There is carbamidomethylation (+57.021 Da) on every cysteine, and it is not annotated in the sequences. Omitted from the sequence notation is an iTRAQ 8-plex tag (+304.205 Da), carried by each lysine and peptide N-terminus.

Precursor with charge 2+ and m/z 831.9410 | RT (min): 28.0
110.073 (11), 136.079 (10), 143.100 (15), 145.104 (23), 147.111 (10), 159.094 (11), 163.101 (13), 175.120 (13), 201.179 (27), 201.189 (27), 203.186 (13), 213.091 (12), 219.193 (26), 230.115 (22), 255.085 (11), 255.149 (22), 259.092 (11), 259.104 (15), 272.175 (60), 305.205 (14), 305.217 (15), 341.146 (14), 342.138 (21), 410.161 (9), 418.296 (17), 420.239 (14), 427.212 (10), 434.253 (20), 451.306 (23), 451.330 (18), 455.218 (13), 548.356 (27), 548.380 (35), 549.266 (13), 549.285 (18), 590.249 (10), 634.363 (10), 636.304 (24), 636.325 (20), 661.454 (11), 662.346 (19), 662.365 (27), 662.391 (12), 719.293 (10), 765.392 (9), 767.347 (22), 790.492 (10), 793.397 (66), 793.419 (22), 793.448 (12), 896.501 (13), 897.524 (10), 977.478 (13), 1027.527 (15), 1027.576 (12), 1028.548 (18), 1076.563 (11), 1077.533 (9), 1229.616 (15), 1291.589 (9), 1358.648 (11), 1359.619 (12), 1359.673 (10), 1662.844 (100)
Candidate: ESDMPIVWEPR
Match confidence: 99%
Competing matches: none
Theoretical neutral mass: 1661.8390 Da | Bonds covered: 7 of 10 | Measured neutral mass: 1661.867 Da | Order taken from the database: S2-D3, P5-I6, W8-E9
What each peak is: imm. W = 159.094, y1 = 175.120, y2-NH3 = 255.149, y2 = 272.175, b1 = 434.253, b3 = 636.304, b4 = 767.347, y7 = 896.501, b6 = 977.478, y8 = 1027.527, b7 = 1076.563, y10 = 1229.616, prec = 1662.844

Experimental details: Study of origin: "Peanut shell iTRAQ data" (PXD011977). The sample was obtained from Arachis hypogaea. The sample: run type: fraction series; material: shell; extract: high-pH reversed-phase peptide fraction; itraq channels: mixed treatment conditions. The digest was prepared with trypsin. Instrument of acquisition: TripleTOF 5600.